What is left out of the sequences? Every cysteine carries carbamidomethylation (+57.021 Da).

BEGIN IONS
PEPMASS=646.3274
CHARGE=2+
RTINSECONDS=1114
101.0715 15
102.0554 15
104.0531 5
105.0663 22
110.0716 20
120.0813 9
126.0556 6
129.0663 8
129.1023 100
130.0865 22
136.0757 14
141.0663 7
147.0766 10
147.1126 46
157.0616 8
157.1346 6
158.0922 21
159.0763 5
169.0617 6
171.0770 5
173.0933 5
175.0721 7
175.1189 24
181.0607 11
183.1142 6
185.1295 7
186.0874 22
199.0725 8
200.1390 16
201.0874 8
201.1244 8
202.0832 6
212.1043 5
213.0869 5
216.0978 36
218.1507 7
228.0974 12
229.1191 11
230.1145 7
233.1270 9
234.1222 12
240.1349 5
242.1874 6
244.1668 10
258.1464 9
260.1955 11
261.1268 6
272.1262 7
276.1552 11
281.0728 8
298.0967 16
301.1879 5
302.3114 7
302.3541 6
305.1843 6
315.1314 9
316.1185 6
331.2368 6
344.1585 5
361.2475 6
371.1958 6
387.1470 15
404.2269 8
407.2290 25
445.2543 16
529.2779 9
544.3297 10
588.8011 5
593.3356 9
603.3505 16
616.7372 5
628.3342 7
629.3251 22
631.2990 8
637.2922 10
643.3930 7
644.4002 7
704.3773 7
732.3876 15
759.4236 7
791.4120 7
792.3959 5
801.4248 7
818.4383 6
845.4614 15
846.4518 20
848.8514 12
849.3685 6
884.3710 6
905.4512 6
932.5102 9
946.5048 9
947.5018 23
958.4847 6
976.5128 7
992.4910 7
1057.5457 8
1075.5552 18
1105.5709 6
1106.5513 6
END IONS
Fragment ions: 129.1023 = y1-H2O, 147.1126 = y1, 130.0865 = y1-NH3, 101.0715 = Q immonium, 102.0554 = E immonium, 845.4614 = y7, 732.3876 = y6, 228.0974 = b3-H2O, 260.1955 = y2, 147.0766 = a2, 932.5102 = y8, 157.0616 = b2-H2O, 175.0721 = b2, 361.2475 = y3, 242.1874 = y2-H2O
Best match: SSANSLNQETIK - high
Modified residues: none | Monoisotopic mass: 1290.6416 Da | Mass error: -1.0 ppm | Share of listed intensity explained: 26% | Measured neutral mass: 1290.640 Da

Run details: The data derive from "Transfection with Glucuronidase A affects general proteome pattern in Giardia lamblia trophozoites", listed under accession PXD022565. Biological source: Giardia duodenalis assemblage B. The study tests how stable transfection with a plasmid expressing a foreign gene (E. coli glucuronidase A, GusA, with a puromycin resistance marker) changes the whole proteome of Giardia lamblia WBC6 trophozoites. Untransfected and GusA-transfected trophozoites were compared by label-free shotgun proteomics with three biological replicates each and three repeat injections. Experimental condition: strain: WBC6; material: trophozoites; genotype: wild type (untransfected); medium: modified TYI-S-33. Enzymatic digestion was performed using trypsin. Fragmentation by HCD; spectra measured on Q Exactive HF.